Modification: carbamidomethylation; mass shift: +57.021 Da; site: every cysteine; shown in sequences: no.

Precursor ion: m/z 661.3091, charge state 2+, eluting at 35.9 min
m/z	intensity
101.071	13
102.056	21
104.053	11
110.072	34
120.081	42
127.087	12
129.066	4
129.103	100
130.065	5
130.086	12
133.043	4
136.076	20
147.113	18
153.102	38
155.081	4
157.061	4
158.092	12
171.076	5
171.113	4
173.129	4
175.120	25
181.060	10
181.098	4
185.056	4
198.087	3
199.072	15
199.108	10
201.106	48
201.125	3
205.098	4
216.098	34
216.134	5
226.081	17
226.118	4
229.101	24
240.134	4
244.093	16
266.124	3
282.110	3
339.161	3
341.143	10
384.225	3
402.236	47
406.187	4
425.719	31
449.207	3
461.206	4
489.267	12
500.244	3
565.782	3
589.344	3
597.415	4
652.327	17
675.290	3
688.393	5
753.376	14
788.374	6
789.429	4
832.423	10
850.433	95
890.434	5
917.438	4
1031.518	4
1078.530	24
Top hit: NEPMPTYSPGTK
Chance of being right: 99%
Mods: none
Theoretical neutral mass: 1320.6020 Da
Error: +1.2 ppm
Share of listed intensity explained: 67%
Cleavages seen: 8 of 11
Observed mass: 1320.604 Da
Marked peaks:
102.056  immonium E
104.053  immonium M
127.087  internal-PG-28
129.103  y1-18
130.086  y1-17
136.076  immonium Y
147.113  y1
155.081  internal-PG
171.113  internal-PT-28
181.098  internal-PT-18
199.108  internal-PT
201.106  internal-PM-28
216.098  a2
226.081  b2-18
229.101  internal-PM
244.093  b2
341.143  b3
384.225  y4-18
402.236  y4
425.719  y8^2
489.267  y5
652.327  y6
753.376  y7
832.423  y8-18
850.433  y8
1078.530  y10

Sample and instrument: The sample comes from Dreissena polymorpha. The sample was digested using trypsin. Spectra from Q Exactive.